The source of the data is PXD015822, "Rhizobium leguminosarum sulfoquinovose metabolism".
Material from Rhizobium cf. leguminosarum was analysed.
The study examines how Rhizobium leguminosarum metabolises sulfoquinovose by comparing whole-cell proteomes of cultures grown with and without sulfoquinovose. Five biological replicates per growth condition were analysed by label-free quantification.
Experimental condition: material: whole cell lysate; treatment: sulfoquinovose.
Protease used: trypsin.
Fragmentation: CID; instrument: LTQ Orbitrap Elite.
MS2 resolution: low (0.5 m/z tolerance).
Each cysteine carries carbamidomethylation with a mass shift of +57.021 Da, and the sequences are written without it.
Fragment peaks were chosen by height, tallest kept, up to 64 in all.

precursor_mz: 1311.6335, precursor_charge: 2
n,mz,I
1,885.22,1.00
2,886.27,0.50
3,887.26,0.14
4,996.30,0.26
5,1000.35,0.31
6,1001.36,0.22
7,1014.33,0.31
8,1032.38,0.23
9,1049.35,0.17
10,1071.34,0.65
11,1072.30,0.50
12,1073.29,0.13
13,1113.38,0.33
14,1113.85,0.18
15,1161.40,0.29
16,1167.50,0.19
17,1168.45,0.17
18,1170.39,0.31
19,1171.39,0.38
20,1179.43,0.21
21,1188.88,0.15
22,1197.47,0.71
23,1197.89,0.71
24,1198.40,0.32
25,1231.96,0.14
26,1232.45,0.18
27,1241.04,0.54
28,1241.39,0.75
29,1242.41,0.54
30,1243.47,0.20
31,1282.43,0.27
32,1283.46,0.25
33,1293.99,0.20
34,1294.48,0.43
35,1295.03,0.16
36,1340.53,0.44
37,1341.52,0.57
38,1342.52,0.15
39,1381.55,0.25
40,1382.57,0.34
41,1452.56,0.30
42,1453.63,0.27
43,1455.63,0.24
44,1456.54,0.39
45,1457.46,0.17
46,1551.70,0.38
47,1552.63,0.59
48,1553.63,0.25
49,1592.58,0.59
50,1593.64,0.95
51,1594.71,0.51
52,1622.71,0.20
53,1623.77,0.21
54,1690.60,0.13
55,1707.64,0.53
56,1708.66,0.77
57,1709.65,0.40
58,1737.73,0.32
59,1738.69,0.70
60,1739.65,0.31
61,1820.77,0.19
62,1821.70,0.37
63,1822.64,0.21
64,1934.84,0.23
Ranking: {"AASPAGAYLIDHDVAVADFNQYGTR": "99%"}
Chemical formula: C116H172N32O38
Explained intensity: 48%
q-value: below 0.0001
Residues the ladder does not order: A1-S3, P4-A5, G6-A7, Y8-L9, F19-R25
Peak assignments: {"y7": 885.22, "y7 M+1": 886.27, "y8": 1000.35, "y8 M+1": 1001.36, "y18²⁺": 1049.35, "y9": 1071.34, "y9 M+1": 1072.30, "y20²⁺": 1113.38, "b12": 1167.50, "b12 M+1": 1168.45, "y10": 1170.39, "y22²⁺": 1197.47, "y11": 1241.39, "y11 M+1": 1242.41, "b13": 1282.43, "b13 M+1": 1283.46, "y12": 1340.53, "b14": 1381.55, "b15": 1452.56, "b15 M+1": 1453.63, "y13": 1455.63, "b16": 1551.70, "y14": 1592.58, "b17": 1622.71, "b17 M+1": 1623.77, "y15-NH3": 1690.60, "y15": 1707.64, "b18": 1737.73, "y16": 1820.77}